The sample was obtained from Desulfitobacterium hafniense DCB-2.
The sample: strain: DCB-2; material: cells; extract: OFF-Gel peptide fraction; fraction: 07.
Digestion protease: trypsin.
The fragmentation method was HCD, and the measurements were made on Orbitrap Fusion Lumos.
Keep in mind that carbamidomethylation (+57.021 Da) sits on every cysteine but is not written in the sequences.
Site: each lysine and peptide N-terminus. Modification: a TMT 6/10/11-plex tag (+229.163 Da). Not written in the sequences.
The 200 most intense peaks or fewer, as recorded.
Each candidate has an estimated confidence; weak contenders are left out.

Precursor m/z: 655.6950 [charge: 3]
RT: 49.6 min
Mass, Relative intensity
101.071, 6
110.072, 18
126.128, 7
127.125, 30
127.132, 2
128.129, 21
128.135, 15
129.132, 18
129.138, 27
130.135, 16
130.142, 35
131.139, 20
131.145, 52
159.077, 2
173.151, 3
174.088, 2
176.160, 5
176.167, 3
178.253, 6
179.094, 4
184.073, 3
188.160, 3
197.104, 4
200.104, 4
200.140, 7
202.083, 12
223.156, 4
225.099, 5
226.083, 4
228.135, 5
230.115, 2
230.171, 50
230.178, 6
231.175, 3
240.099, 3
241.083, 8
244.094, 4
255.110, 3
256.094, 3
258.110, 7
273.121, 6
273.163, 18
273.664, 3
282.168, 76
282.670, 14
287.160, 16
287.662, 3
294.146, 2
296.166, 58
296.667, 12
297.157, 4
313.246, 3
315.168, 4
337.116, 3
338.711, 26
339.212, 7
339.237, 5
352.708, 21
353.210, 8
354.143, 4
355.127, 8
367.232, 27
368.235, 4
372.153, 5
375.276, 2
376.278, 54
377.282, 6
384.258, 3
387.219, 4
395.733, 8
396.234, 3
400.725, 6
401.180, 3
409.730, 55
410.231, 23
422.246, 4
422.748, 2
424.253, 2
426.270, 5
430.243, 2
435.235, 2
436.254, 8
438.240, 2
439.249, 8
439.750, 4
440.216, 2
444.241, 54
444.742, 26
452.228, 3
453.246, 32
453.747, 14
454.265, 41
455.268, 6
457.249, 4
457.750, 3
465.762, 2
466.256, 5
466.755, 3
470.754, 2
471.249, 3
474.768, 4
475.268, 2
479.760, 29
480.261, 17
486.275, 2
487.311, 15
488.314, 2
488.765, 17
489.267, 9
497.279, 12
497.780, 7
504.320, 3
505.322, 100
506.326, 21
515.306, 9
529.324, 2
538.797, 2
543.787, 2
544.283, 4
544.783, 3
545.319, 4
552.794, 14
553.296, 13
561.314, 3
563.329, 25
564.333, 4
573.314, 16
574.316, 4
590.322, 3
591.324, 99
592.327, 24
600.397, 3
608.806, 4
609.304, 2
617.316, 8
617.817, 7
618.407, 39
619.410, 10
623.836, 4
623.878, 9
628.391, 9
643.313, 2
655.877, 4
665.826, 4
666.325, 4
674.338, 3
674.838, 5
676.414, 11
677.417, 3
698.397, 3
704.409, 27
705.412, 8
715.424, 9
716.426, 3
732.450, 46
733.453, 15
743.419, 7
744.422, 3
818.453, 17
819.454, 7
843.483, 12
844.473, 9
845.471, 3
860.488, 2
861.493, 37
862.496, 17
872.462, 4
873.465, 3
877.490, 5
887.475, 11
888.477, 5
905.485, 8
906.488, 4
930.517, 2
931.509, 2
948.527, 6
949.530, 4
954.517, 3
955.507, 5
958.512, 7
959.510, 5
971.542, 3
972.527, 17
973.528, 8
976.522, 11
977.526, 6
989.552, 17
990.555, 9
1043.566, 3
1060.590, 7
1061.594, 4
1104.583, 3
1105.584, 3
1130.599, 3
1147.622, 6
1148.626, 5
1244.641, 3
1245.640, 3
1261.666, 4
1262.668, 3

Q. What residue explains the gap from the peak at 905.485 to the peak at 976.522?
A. Here the gap is 71.037, a match for alanine (A) with its residue mass of 71.037.

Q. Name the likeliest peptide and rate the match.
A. HSHINSAQENIEK
Reliability: 99%

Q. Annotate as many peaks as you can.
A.
- imm(Q), 101.07
- imm(H), 110.07
- reporter, 126.13
- reporter, 127.13
- reporter, 127.13
- reporter, 128.13
- reporter, 128.14
- reporter, 129.13
- reporter, 129.14
- reporter, 130.14
- reporter, 130.14
- reporter, 131.14
- reporter, 131.15
- int SA, 159.08
- int NS-28, 174.09
- int NS-18, 184.07
- int SH-28, 197.10
- int AQ, 200.10
- int IN-28, 200.14
- int NS, 202.08
- int SH, 225.10
- int EN-18, 226.08
- int IN, 228.14
- int QE-28, 230.12
- tag ion, 230.17
- tag ion isotope, 231.18
- int QE-18, 240.10
- int EN, 244.09
- int NSA-18, 255.11
- int QE, 258.11
- int NSA, 273.12
- b(3)-18^2+, 287.16
- b(3)-18^2+ isotope, 287.66
- b(3)^2+, 296.17
- b(3)^2+ isotope, 296.67
- int INS-18, 297.16
- int INS, 315.17
- a(1), 339.24
- b(4)^2+, 352.71
- b(4)^2+ isotope, 353.21
- int QEN-18, 354.14
- b(1), 367.23
- b(1) isotope, 368.24
- int QEN, 372.15
- y(1), 376.28
- y(1) isotope, 377.28
- b(5)-18^2+, 400.73
- int NSAQ, 401.18
- b(5)^2+, 409.73
- b(5)^2+ isotope, 410.23
- y(5)-18^2+, 422.25
- y(5)-18^2+ isotope, 422.75
- a(2), 426.27
- b(2)-18, 436.25
- b(6)-18^2+, 444.24
- b(6)-18^2+ isotope, 444.74
- int SHIN, 452.23
- b(6)^2+, 453.25
- b(6)^2+ isotope, 453.75
- b(2), 454.27
- b(2) isotope, 455.27
- b(7)-18^2+, 479.76
- b(7)-18^2+ isotope, 480.26
- y(6)-18^2+, 486.28
- y(2)-18, 487.31
- y(2)-18 isotope, 488.31
- b(7)^2+, 488.77
- b(7)^2+ isotope, 489.27
- y(2), 505.32
- y(2) isotope, 506.33
- b(8)-18^2+, 543.79
- b(8)-17^2+, 544.28
- b(8)-17^2+ isotope, 544.78
- b(8)^2+, 552.79
- b(8)^2+ isotope, 553.30
- a(3), 563.33
- a(3) isotope, 564.33
- b(3)-18, 573.31
- b(3)-18 isotope, 574.32
- b(3), 591.32
- b(3) isotope, 592.33
- y(3)-18, 600.40
- b(9)-17^2+, 608.81
- b(9)-17^2+ isotope, 609.30
- b(9)^2+, 617.32
- b(9)^2+ isotope, 617.82
- y(3), 618.41
- y(3) isotope, 619.41
- b(10)-17^2+, 665.83
- b(10)-17^2+ isotope, 666.33
- b(10)^2+, 674.34
- b(10)^2+ isotope, 674.84
- a(4), 676.41
- a(4) isotope, 677.42
- b(4), 704.41
- b(4) isotope, 705.41
- y(4)-17, 715.42
- y(4)-17 isotope, 716.43
- y(4), 732.45
- y(4) isotope, 733.45
- b(5), 818.45
- b(5) isotope, 819.45
- y(5)-18, 843.48
- y(5)-17, 844.47
- y(5)-17 isotope, 845.47
- y(5), 861.49
- y(5) isotope, 862.50
- a(6), 877.49
- b(6)-18, 887.48
- b(6)-18 isotope, 888.48
- b(6), 905.49
- b(6) isotope, 906.49
- a(7), 948.53
- a(7) isotope, 949.53
- b(7)-18, 958.51
- b(7)-18 isotope, 959.51
- y(6)-18, 971.54
- y(6)-17, 972.53
- y(6)-17 isotope, 973.53
- b(7), 976.52
- b(7) isotope, 977.53
- y(6), 989.55
- y(6) isotope, 990.56
- y(7)-17, 1043.57
- y(7), 1060.59
- y(7) isotope, 1061.59
- b(8), 1104.58
- b(8) isotope, 1105.58
- y(8)-17, 1130.60
- y(8), 1147.62
- y(8) isotope, 1148.63
- y(9)-17, 1244.64
- y(9)-17 isotope, 1245.64
- y(9), 1261.67
- y(9) isotope, 1262.67

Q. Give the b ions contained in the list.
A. b1, b2, b3, b4, b5, b6, b7, b8, b9 and b10.